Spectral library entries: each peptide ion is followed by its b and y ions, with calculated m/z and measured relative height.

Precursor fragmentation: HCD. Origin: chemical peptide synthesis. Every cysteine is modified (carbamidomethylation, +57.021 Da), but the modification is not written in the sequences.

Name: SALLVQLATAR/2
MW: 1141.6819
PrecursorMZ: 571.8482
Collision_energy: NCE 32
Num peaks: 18
159.076 40 b2
175.119 18 y1
246.156 8 y2
272.160 96 b3
347.204 22 y3
379.730 6 y7++
385.245 25 b4
418.241 38 y4
484.313 5 b5
531.325 31 y5
612.372 3 b6
659.383 84 y6
725.456 2 b7
758.452 100 y7
796.493 1 b8
871.536 58 y8
968.578 1 b10
984.620 12 y9

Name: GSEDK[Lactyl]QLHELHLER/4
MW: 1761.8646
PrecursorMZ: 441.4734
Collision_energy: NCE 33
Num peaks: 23
145.061 22 b2
175.119 36 y1
209.126 3 y3++
277.656 35 y4++
304.162 26 y2
311.835 7 y7+++
334.198 13 y5++
349.530 3 y8+++
398.719 8 y6++
417.246 71 y3
458.921 18 y10+++
467.249 100 y7++
497.263 22 y11+++
523.791 35 y8++
554.305 55 y4
587.820 13 y9++
667.389 51 y5
687.878 11 y10++
745.392 9 y11++
796.431 68 y6
933.490 30 y7
1046.574 6 y8
1174.633 2 y9

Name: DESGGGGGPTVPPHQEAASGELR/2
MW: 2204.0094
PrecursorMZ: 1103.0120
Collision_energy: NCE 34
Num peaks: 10
175.119 12 y1
646.323 29 y12++
703.373 10 y7
832.416 8 y8
914.385 8 b11
960.474 8 y9
980.977 7 y21++
1097.533 10 y10
1194.586 15 y11
1291.639 100 y12

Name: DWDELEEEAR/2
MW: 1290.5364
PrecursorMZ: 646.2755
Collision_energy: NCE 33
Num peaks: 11
175.119 14 y1
246.156 16 y2
302.114 30 b2
375.199 9 y3
417.140 17 b3
504.241 20 y4
546.183 6 b4
633.284 39 y5
746.368 46 y6
875.411 37 y7
990.437 100 y8

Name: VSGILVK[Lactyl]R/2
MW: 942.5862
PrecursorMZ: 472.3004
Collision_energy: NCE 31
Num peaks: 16
175.119 17 y1
187.108 33 b2
244.129 21 b3
294.197 6 y4++
350.739 3 y5++
357.213 10 b4
375.235 15 y2
422.766 1 y7++
470.297 3 b5
474.303 43 y3
569.366 1 b6
587.388 100 y4
700.472 8 y5
757.493 76 y6
769.482 1 b7
844.525 69 y7

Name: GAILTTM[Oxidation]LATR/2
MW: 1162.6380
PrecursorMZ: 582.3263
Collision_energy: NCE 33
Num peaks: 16
129.066 5 b2
175.119 35 y1
242.150 73 b3
276.167 11 y2
304.165 2 y5++
347.204 8 y3
354.689 6 y6++
355.234 7 b4
405.213 4 y7++
456.282 4 b5
460.288 12 y4
461.755 3 y8++
607.323 14 y5
708.371 37 y6
809.419 100 y7
922.503 59 y8

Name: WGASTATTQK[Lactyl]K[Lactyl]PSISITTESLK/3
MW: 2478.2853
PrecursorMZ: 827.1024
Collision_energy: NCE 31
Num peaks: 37
147.113 11 y1
244.108 9 b2
260.197 2 y2
289.163 1 y5++
315.145 10 b3
347.229 6 y3
396.229 1 y7++
402.177 7 b4
476.271 9 y4
496.287 1 y9++
503.225 1 b5
552.770 3 b10++
574.262 5 b6
577.319 11 y5
588.330 26 y11++
652.828 3 b11++
675.310 4 b7
678.367 27 y6
688.388 7 y12++
701.354 1 b12++
776.357 3 b8
788.446 1 y13++
791.451 7 y7
801.412 4 b14++
878.483 43 y8
904.416 8 b9
953.523 1 y16++
991.567 15 y9
1002.518 1 b18++
1078.599 16 y10
1083.081 1 y19++
1104.532 21 b10
1175.652 100 y11
1304.648 5 b11
1375.768 6 y12
1575.884 1 y13
1688.849 1 b15